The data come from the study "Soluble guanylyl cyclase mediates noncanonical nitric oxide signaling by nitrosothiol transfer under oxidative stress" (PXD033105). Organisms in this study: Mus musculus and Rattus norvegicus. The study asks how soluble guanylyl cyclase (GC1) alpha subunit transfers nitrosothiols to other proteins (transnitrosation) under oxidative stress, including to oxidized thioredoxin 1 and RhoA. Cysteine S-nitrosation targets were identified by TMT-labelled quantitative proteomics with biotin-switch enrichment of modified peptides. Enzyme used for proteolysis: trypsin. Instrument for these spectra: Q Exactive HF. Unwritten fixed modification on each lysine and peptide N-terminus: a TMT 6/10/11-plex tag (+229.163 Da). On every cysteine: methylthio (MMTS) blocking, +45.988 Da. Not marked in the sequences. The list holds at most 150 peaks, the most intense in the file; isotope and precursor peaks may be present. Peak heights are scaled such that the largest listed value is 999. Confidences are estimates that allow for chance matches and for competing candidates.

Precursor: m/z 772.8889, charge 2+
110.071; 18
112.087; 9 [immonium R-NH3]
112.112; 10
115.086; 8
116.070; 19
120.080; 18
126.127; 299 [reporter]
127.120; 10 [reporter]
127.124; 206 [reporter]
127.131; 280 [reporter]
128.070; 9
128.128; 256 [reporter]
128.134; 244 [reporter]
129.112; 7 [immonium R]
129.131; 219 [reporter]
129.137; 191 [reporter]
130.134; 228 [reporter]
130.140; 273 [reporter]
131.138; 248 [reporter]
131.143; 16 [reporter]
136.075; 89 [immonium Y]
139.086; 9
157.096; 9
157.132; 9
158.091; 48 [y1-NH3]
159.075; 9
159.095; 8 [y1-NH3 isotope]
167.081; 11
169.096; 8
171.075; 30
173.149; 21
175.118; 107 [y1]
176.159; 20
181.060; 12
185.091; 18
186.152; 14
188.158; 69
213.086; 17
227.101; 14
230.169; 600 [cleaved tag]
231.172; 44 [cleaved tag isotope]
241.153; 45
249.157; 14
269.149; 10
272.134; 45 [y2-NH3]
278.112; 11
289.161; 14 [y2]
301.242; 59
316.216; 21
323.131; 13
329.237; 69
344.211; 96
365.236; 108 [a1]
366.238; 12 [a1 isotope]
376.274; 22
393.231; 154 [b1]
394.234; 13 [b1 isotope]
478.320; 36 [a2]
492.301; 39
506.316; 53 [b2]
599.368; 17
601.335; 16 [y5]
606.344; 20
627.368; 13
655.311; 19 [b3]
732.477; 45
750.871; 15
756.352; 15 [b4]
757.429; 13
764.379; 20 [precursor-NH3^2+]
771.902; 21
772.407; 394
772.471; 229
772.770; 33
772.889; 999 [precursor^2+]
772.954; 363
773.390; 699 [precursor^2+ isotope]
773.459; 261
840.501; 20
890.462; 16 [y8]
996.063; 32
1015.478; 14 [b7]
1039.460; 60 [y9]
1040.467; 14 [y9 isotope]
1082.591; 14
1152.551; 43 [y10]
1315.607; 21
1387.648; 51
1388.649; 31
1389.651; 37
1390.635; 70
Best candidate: YICTTSAIQNR
Match confidence: near certain
Competing matches: none
PTMs: only the fixed ones | Monoisotopic mass: 1543.7690 Da | Share of listed intensity explained: 70% | Bond coverage: 8 of 10 | Precursor neutral mass: 1543.763 Da | Residues the ladder does not order: T5-S6, I8-Q9